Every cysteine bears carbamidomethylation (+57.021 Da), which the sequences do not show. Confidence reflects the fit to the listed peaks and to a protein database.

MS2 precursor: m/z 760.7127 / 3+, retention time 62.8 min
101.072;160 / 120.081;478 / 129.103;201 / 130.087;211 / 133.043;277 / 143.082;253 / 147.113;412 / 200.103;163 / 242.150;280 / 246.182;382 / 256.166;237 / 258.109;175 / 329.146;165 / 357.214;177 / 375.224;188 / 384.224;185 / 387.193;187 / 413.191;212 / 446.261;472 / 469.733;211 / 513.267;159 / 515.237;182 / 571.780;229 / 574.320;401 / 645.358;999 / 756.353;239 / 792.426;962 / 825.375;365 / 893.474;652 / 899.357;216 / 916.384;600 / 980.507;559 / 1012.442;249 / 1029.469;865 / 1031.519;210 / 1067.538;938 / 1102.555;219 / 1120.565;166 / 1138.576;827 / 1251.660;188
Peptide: AALQENECLLASSTFAQAEVK, very strong
Modified residues: only the fixed ones; Formula: C97H158N26O35S; Mass error: +2.6 ppm; From protein: Leucine-rich PPR motif-containing protein, mitochondrial (Lrpprc, Q6PB66); Residues: 492-512; Residues whose order the peaks leave open: N6-E7
Interpreted peaks: 101.072 is immonium Q, 120.081 is immonium F, 129.103 is y1-H2O, 130.087 is y1-NH3, 133.043 is immonium C(cam), 143.082 is b2, 147.113 is y1, 200.103 is internal-AQ, 242.150 is internal-LQ, 246.182 is y2, 256.166 is b3, 258.109 is internal-QE, 329.146 is internal-QAE, 357.214 is y3-H2O, 375.224 is y3, 384.224 is b4, 446.261 is y4, 513.267 is b5, 574.320 is y5, 645.358 is y6, 756.353 is b7, 792.426 is y7, 893.474 is y8, 899.357 is b8-NH3, 916.384 is b8, 980.507 is y9, 1012.442 is b9-NH3, 1029.469 is b9, 1067.538 is y10, 1120.565 is y11-H2O, 1138.576 is y11, 1251.660 is y12

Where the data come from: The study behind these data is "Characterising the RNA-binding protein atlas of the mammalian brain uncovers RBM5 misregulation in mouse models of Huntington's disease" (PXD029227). Sample organism: Mus musculus. Sample conditions: material: brain hemisphere dissociated cells; genotype: wild type (R6/2 littermate); treatment: UV cross-linked (254 nm); extract: oligo(dT) pull-down of RNA-bound peptides; method: Q Exactive HF, C18 nanoLC, DDA. Enzyme: trypsin. Fragmentation was done with HCD.